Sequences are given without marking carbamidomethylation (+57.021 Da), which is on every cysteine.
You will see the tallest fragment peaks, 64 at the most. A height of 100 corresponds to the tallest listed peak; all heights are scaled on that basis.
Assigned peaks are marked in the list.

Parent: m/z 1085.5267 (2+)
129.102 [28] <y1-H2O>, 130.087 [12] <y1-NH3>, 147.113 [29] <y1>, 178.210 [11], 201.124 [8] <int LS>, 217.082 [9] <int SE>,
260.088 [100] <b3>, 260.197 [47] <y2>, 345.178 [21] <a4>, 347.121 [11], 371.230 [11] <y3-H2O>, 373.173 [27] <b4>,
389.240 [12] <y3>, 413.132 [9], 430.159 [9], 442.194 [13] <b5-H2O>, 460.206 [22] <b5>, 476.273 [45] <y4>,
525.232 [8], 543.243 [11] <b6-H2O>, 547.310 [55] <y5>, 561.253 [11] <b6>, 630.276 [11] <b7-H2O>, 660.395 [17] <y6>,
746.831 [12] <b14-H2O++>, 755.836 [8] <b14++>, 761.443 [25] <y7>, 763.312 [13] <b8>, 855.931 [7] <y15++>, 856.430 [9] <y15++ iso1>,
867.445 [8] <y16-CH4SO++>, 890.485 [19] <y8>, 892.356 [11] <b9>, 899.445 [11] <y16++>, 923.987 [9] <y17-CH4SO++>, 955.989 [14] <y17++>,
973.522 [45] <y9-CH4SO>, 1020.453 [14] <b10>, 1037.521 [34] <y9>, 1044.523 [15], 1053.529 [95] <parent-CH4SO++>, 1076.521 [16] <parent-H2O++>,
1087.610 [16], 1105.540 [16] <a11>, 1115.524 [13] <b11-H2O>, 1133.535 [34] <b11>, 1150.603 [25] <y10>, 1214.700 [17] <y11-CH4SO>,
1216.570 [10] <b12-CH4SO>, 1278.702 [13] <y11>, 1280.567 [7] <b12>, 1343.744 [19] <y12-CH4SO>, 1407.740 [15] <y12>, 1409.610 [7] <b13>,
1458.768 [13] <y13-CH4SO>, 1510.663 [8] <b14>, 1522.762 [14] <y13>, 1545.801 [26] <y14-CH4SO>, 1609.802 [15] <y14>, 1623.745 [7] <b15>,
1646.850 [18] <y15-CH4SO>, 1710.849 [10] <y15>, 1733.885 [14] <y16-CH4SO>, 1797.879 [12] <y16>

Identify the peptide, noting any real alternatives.
SGDLSTSDEKIM[Oxidation]ETIASELK
Estimated confidence: firm

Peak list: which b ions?
b3, b4, b5, b6, b8, b9, b10, b11, b12, b13, b14 and b15.

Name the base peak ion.
That's b3 at m/z 260.088, in other words the first 3 residues (SGD), charge 1+.

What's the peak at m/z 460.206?
m/z 460.206 is due to b5, that is, the first 5 residues (SGDLS), charge 1+.

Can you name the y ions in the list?
y1, y2, y3, y4, y5, y6, y7, y8, y9, y10, y11, y12, y13, y14, y15, y16 and y17.